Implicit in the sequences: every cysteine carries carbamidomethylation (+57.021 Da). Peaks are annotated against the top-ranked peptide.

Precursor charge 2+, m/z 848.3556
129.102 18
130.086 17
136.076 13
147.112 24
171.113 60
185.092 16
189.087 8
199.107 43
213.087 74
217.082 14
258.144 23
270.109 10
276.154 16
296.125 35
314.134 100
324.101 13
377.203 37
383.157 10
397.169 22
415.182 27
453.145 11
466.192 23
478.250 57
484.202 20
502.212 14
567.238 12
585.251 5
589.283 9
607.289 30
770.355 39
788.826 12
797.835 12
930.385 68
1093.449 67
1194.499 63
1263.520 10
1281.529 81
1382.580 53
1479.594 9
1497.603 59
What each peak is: y1 +K at 147.112, y2 +E at 276.154, y3 +T at 377.203, y4 +T at 478.250, y5 +E at 607.289, y6 +Y at 770.355, y7 +C at 930.385, y8 +Y at 1093.449, y9 +T at 1194.499, y10 +S at 1281.529, y11 +T at 1382.580, y12 +D at 1497.603, y13^2+ +P at 797.835, b2 +TP at 199.107, b3 +D at 314.134, b4 +T at 415.182, b5 +S at 502.212, y1-H2O at 129.102, y1-NH3 at 130.086, y2-H2O at 258.144, y5-H2O at 589.283, y10-H2O at 1263.520, y12-H2O at 1479.594, y13-H2O^2+ at 788.826, b3-H2O at 296.125, b4-H2O at 397.169, b5-H2O at 484.202, b6-H2O at 585.251, a2 at 171.113, int(PD-CO) at 185.092, int(TS) at 189.087, int(PD) at 213.087, int(DT) at 217.082, int(YC) at 324.101, int(CYE) at 453.145, imm Y at 136.076
Best hit: TPDTSTYCYETTEK (confident, 99%)
Mods: only the fixed ones
Elemental formula: C71H106N16O30S
Precursor mass error: -0.9 ppm
Explained intensity: 96%
Measured neutral mass: 1694.697 Da
Stretches of unproven order: none

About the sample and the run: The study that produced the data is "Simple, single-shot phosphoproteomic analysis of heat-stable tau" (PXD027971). Species listed for the study: Macaca mulatta and Rattus norvegicus. Recorded for this sample: material: dorsolateral prefrontal cortex; time: 19.5 years of age; age group: aged, low tau phosphorylation; extract: heat-stable fraction, total lysate (unenriched). Enzymatic digestion was performed using trypsin. Source instrument: Q Exactive.